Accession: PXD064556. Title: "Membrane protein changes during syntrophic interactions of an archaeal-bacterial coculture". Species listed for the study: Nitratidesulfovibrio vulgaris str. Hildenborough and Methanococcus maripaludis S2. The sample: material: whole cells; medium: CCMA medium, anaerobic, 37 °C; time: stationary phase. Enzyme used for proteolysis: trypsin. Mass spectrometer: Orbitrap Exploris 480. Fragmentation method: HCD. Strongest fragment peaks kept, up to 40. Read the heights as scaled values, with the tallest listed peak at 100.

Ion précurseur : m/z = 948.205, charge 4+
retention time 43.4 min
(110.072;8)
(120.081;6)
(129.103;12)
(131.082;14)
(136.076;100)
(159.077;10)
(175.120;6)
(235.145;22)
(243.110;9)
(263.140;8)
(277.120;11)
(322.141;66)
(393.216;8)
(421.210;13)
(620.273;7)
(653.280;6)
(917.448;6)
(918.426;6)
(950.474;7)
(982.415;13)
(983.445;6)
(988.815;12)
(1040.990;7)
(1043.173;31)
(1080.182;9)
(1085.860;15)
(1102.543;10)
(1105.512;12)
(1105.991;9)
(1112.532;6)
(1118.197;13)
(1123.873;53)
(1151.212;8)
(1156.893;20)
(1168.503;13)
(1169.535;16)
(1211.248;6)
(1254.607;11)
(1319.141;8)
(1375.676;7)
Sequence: SAYVNQYDVLEGIKEGGTFVLNSHWTSVEDM(+15.99)ER
Reliability: 99%
PTMs: oxidation on M31; Elemental formula: C166H249N43O57S; Observed mass: 3788.791 Da; Order not fixed by the main ion series: S1-A2, G12-I13, G16-S23, T26-E32
Peaks accounted for:
m/z 175.120: y1
m/z 982.415: y8
m/z 1168.503: y9
m/z 653.280: y10++
m/z 1040.990: y18++
m/z 1105.512: y19++
m/z 1169.535: y20++
m/z 1254.607: y22++
m/z 1319.141: y23++
m/z 1375.676: y24++
m/z 917.448: y24+++
m/z 950.474: y25+++
m/z 988.815: y26+++
m/z 1043.173: y27+++
m/z 1085.860: y28+++
m/z 1123.873: y29+++
m/z 1156.893: y30+++
m/z 1211.248: y31+++
m/z 159.077: b2
m/z 322.141: b3
m/z 421.210: b4
m/z 918.426: y8-CH4SO
m/z 131.082: a2
m/z 393.216: a4
m/z 235.145: YV-CO internal
m/z 243.110: NQ internal
m/z 263.140: YV internal
m/z 110.072: imm. H
m/z 120.081: imm. F
m/z 136.076: imm. Y